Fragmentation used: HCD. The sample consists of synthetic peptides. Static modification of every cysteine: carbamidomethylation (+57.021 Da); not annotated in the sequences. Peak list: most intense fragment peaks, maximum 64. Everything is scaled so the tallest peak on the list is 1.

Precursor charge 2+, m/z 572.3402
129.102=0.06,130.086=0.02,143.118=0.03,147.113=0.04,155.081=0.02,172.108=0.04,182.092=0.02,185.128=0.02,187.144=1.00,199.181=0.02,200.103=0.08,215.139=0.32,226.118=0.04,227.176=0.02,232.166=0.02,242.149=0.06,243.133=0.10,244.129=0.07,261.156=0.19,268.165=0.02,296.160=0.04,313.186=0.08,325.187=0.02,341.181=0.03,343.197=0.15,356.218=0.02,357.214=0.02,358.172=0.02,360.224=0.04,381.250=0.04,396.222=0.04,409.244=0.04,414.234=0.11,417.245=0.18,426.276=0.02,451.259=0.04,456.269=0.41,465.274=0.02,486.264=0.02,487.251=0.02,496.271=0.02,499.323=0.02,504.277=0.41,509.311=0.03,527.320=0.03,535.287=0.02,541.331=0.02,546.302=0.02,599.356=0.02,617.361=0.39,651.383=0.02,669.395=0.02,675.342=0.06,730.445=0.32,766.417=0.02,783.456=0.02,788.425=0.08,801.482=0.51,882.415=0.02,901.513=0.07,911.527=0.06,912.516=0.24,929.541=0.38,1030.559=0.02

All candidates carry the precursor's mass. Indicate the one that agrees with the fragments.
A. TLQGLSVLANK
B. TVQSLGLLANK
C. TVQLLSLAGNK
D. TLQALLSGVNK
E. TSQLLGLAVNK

D: TLQALLSGVNK.

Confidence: near certain, 99%
Matched peaks:
ion	m/z
y_1-H2O	129.102
y_1-NH3	130.086
y_1	147.113
int(QA-CO)	172.108
int(AL)	185.128
a_2	187.144
int(LL-CO)	199.181
int(QA)	200.103
b_2	215.139
int(LL)	227.176
int(LQ)	242.149
y_2-NH3	244.129
y_2	261.156
int(LQA)	313.186
b_3-H2O	325.187
b_3	343.197
y_7-NH3 2+	357.214
int(SGVN)	358.172
y_3	360.224
b_4-H2O	396.222
b_4	414.234
y_4	417.245
y_9-H2O 2+	456.269
y_9 2+	465.274
y_5-H2O	486.264
y_5-NH3	487.251
a_5	499.323
y_5	504.277
b_5-H2O	509.311
b_5	527.320
y_6-H2O	599.356
y_6	617.361
y_7	730.445
y_8	801.482
y_9-H2O	911.527
y_9-NH3	912.516
y_9	929.541